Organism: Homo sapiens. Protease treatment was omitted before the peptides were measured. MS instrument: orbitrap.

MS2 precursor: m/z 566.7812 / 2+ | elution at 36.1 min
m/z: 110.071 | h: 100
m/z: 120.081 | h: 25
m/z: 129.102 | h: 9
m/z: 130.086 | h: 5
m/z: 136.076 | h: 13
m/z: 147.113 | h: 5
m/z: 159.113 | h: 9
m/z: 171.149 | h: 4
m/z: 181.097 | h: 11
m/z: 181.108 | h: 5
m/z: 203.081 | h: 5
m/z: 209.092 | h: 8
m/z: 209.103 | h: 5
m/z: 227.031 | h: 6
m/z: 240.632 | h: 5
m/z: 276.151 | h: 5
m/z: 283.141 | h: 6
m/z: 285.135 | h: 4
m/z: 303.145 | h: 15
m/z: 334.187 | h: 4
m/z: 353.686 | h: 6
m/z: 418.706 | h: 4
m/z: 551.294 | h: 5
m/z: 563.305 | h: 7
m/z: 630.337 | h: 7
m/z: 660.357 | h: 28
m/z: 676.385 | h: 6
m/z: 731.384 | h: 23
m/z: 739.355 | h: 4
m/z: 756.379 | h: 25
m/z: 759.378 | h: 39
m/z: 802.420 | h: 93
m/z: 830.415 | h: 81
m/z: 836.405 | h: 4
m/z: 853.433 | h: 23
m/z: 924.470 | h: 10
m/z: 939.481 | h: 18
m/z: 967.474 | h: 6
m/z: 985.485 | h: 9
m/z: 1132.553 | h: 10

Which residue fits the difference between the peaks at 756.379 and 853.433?
Delta = 97.054; match: proline (P) (residue mass 97.053).

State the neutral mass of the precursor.
1131.548 Da. Working: subtract the proton mass 1.00728 from the m/z, then multiply by 2.

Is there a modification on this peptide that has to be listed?
Yes, the peptide carries cyclisation to pyroglutamate on the N-terminus.

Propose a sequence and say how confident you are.
[-17.0265]-QPAPPREAHF - 0.99

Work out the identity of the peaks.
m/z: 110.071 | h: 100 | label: imm. H
m/z: 120.081 | h: 25 | label: imm. F
m/z: 129.102 | h: 9 | label: ?
m/z: 130.086 | h: 5 | label: ?
m/z: 136.076 | h: 13 | label: ?
m/z: 147.113 | h: 5 | label: ?
m/z: 159.113 | h: 9 | label: ?
m/z: 171.149 | h: 4 | label: ?
m/z: 181.097 | h: 11 | label: a2+
m/z: 181.108 | h: 5 | label: AH-CO internal
m/z: 203.081 | h: 5 | label: ?
m/z: 209.092 | h: 8 | label: b2+
m/z: 209.103 | h: 5 | label: AH internal
m/z: 227.031 | h: 6 | label: ?
m/z: 240.632 | h: 5 | label: ?
m/z: 276.151 | h: 5 | label: ?
m/z: 283.141 | h: 6 | label: ?
m/z: 285.135 | h: 4 | label: y2-H2O+
m/z: 303.145 | h: 15 | label: y2+
m/z: 334.187 | h: 4 | label: ?
m/z: 353.686 | h: 6 | label: ?
m/z: 418.706 | h: 4 | label: y7-NH3++
m/z: 551.294 | h: 5 | label: PPREA internal
m/z: 563.305 | h: 7 | label: ?
m/z: 630.337 | h: 7 | label: b6+
m/z: 660.357 | h: 28 | label: ?
m/z: 676.385 | h: 6 | label: ?
m/z: 731.384 | h: 23 | label: a7+
m/z: 739.355 | h: 4 | label: y6-NH3+
m/z: 756.379 | h: 25 | label: y6+
m/z: 759.378 | h: 39 | label: b7+
m/z: 802.420 | h: 93 | label: a8+
m/z: 830.415 | h: 81 | label: b8+
m/z: 836.405 | h: 4 | label: y7-NH3+
m/z: 853.433 | h: 23 | label: y7+
m/z: 924.470 | h: 10 | label: y8+
m/z: 939.481 | h: 18 | label: a9+
m/z: 967.474 | h: 6 | label: b9+
m/z: 985.485 | h: 9 | label: ?
m/z: 1132.553 | h: 10 | label: p+

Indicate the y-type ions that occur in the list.
y2, y6, y7 and y8.